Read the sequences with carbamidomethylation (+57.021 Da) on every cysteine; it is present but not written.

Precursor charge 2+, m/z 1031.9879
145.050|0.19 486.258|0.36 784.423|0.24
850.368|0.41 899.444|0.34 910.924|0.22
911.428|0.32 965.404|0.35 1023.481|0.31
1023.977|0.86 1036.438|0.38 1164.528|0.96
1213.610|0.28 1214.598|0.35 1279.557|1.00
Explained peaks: 850.368: y7 | 965.404: y8 | 1036.438: y9 | 1164.528: y10 | 1279.557: y11 | 910.924: y16^2 | 486.258: b4 | 784.423: b7 | 899.444: b8 | 1213.610: b11 | 1023.481: p-NH3^2 | 911.428: y16^2 13C
Rank 1: LEKDNAIDKADTCENQAK (probable, 90%)
Modifications: only the fixed ones; Formula: C83H139N25O34S; Calculated monoisotopic mass: 2061.9637 Da; Precursor error: -1.2 ppm; Protein match: Tropomyosin-2 (Tm2, P09491); Protein positions: 13-30; Organism: Drosophila melanogaster

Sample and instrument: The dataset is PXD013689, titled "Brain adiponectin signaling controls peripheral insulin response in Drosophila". The sample originates from Drosophila melanogaster. Proteins were proteolysed with trypsin. MS/MS acquired on Q Exactive.